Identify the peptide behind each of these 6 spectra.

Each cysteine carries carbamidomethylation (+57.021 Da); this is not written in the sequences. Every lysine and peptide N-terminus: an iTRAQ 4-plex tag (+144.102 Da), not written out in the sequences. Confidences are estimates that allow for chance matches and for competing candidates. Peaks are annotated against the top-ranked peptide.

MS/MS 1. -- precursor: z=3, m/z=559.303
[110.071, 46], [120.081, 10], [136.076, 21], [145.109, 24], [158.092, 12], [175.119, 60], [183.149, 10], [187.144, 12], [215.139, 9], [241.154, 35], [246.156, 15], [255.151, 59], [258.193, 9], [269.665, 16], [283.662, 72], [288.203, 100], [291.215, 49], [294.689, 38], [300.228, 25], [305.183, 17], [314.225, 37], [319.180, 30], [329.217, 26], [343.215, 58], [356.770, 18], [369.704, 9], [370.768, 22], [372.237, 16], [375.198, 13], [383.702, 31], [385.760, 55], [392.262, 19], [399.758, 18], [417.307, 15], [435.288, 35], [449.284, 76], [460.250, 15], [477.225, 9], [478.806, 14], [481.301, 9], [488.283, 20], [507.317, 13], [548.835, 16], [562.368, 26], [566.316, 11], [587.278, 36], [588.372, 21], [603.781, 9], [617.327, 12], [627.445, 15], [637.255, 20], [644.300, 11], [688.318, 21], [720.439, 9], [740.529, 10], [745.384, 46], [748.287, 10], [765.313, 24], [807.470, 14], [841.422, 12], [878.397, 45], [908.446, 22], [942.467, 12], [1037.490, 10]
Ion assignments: 175.119 (y1) | 343.215 (b4²⁺) | 878.397 (y7) | 294.689 (b3²⁺) | 765.313 (y6) | 145.109 (tag ion) | 588.372 (b3) | 637.255 (y5) | 399.758 (b5²⁺) | 158.092 (y1-NH3) | 748.287 (y6-NH3) | 477.225 (y4)
Rank 1: GKNPILQCMGNR
Probability: 0.98
Alternative assignments: none close
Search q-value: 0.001; Precursor neutral mass: 1674.887 Da; Peptide ends: one end was not made by the enzyme; Order not shown by the fragments: G1-N3, M9-N11

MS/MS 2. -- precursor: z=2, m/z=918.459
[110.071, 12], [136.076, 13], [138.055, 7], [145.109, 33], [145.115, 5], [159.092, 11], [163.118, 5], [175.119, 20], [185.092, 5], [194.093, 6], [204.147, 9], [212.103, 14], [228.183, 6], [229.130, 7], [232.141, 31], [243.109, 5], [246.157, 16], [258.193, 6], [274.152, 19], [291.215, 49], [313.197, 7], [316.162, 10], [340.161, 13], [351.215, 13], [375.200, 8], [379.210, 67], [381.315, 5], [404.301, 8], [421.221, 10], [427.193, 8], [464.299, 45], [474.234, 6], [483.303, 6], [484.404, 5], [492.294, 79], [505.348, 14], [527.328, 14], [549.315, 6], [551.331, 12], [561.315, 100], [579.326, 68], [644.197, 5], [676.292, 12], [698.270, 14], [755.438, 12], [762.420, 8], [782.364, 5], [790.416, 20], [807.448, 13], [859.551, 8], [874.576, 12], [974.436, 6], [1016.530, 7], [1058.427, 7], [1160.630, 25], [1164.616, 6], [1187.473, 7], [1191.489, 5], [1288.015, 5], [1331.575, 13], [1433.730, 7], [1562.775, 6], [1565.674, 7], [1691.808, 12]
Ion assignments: 291.215 (y1) | 145.109 (tag ion) | 1160.630 (y8) | 274.152 (b1) | 246.157 (a1) | 505.348 (y3) | 1331.575 (b10) | 136.076 (Y immonium) | 676.292 (b5) | 755.438 (y5) | 404.301 (y2) | 375.200 (a2) | 1433.730 (y11) | 1562.775 (y12) | 474.234 (b3)
Rank 1: EEASDYLELDTIK and a sodium ion in place of a proton (+21.982 Da), position not fixed by the fragments
Probability: 0.90
Alternative assignments: none close
Precursor neutral mass: 1834.903 Da

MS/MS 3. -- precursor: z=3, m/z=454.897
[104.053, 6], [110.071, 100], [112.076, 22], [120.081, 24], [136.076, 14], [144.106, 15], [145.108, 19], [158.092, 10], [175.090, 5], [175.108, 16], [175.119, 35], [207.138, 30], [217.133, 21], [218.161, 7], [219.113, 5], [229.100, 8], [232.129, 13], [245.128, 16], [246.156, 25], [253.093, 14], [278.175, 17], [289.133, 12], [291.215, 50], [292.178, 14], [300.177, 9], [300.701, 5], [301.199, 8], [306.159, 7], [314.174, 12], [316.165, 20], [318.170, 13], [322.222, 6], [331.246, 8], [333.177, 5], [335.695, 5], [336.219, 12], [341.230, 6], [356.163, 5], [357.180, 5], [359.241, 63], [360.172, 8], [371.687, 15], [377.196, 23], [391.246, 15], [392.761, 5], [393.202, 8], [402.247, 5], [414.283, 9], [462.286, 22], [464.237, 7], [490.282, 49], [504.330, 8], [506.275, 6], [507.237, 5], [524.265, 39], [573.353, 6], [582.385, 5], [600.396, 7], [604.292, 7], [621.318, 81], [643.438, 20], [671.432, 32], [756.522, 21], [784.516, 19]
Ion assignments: 110.071 (H immonium) | 621.318 (y5) | 359.241 (b2) | 490.282 (b3) | 524.265 (y4) | 175.119 (y1) | 246.156 (b1) | 120.081 (F immonium) | 377.196 (y3) | 462.286 (a3) | 217.133 (int(PF-CO)) | 316.165 (int(PFA)) | 145.108 (tag ion) | 245.128 (int(PF)) | 371.687 (b5²⁺) | 253.093 (int(HD)) | 289.133 (y2-NH3) | 314.174 (b4²⁺) | 158.092 (y1-NH3) | 360.172 (y3-NH3) | 331.246 (a2) | 218.161 (a1) | 306.159 (y2) | 604.292 (y5-NH3) | 104.053 (M immonium) | 341.230 (b2-H2O) | 219.113 (int(FA)) | 507.237 (y4-NH3)
Rank 1: TIMHDPFAMR
Probability: 0.99
Alternative assignments: none close
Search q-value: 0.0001; Precursor neutral mass: 1361.669 Da; Order not shown by the fragments: none

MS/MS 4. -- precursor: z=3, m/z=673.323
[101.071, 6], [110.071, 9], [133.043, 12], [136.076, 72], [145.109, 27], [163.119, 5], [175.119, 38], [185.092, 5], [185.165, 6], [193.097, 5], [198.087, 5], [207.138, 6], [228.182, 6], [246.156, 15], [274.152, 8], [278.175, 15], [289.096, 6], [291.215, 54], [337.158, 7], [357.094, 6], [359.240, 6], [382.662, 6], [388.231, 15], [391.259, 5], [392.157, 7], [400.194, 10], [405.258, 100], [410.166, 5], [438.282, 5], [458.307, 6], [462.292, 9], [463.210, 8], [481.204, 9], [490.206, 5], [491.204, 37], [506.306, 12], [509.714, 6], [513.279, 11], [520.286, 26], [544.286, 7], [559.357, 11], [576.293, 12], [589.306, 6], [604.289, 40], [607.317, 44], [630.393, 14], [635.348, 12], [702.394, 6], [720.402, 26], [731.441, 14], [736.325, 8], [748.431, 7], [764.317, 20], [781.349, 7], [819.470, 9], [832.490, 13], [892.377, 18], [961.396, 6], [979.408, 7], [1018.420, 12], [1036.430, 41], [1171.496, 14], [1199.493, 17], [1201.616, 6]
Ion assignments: 405.258 (y2) | 136.076 (Y immonium) | 291.215 (y1) | 607.317 (y4) | 1036.430 (b8) | 604.289 (b4) | 491.204 (b3) | 145.109 (tag ion) | 520.286 (y3) | 720.402 (y5) | 764.317 (b5) | 892.377 (b6) | 1199.493 (b9) | 388.231 (y2-NH3) | 246.156 (a1) | 1171.496 (a9) | 1018.420 (b8-H2O) | 133.043 (C(cam) immonium) | 576.293 (a4) | 819.470 (y6) | 274.152 (b1) | 736.325 (a5) | 463.210 (a3) | 979.408 (b7) | 961.396 (b7-H2O) | 101.071 (Q immonium) | 702.394 (y5-H2O) | 289.096 (int(CQ)) | 589.306 (y4-H2O)
Rank 1: EGCICQSGYVLSN[+0.9840]NK
Probability: 0.99
Alternative assignments: none close
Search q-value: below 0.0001; Precursor neutral mass: 2016.947 Da; Order not shown by the fragments: G2-C3

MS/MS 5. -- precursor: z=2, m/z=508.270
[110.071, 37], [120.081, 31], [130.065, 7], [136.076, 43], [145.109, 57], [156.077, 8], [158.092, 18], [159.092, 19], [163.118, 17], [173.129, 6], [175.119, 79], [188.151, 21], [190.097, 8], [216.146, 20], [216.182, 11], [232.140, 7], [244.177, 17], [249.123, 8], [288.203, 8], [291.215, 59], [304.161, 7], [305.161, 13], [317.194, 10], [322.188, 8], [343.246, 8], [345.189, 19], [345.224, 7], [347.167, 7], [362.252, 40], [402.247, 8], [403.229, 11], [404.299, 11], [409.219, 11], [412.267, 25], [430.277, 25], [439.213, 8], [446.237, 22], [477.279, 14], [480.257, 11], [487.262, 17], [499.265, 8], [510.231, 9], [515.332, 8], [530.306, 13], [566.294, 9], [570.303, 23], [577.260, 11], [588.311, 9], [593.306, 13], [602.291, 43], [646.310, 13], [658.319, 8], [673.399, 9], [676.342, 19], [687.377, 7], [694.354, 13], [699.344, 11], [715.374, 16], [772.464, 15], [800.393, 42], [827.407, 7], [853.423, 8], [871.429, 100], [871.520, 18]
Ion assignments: 175.119 (y1) | 145.109 (tag ion) | 800.393 (y6) | 120.081 (F immonium) | 570.303 (y4) | 446.237 (b3) | 188.151 (a1) | 216.146 (b1) | 676.342 (b5-H2O) | 158.092 (y1-NH3) | 305.161 (y2-NH3) | 694.354 (b5) | 593.306 (b4) | 699.344 (y5) | 317.194 (b2) | 322.188 (y2) | 499.265 (precursor-H2O²⁺)
Rank 1: ATEFTFR
Probability: 0.99
Alternative assignments: none close
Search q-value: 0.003; Precursor neutral mass: 1014.525 Da; Peptide ends: one end was not made by the enzyme; Order not shown by the fragments: none

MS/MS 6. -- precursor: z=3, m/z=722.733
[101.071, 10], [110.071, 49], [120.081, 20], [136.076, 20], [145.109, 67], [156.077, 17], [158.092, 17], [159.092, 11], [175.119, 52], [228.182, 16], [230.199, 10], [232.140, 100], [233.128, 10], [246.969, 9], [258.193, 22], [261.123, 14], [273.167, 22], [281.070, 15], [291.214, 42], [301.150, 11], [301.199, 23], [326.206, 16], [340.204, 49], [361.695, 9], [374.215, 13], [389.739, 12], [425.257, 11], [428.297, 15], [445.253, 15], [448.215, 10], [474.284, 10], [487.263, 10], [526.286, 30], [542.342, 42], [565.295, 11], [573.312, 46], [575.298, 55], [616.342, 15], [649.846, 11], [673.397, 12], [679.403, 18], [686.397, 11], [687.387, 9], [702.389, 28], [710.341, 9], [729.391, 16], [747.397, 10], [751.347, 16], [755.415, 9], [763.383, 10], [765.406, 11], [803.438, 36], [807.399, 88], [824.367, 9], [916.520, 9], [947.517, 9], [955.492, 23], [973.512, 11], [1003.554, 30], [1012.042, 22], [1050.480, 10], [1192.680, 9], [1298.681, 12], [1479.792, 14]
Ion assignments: 232.140 (y2) | 807.399 (y7) | 145.109 (tag ion) | 175.119 (y1) | 573.312 (b4) | 955.492 (b8-H2O) | 273.167 (b1) | 136.076 (Y immonium) | 158.092 (y1-NH3) | 445.253 (b3) | 1479.792 (y12) | 374.215 (b2) | 686.397 (b5) | 973.512 (b8) | 301.150 (int(TAQ)) | 101.071 (Q immonium) | 448.215 (y4) | 1192.680 (y9) | 710.341 (y6) | 755.415 (b6-H2O)
Rank 1: QTAQISAELKPYVTDGR at M+1
Probability: 0.99
Alternative assignments: none close
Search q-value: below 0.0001; Precursor neutral mass: 2165.177 Da (M+1 peak); Order not shown by the fragments: S6-E8, L9-K10, Y12-V13, T14-D15

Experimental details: The analysed material came from Mus musculus. Digestion of the proteins employed trypsin. Spectra were acquired on Q Exactive.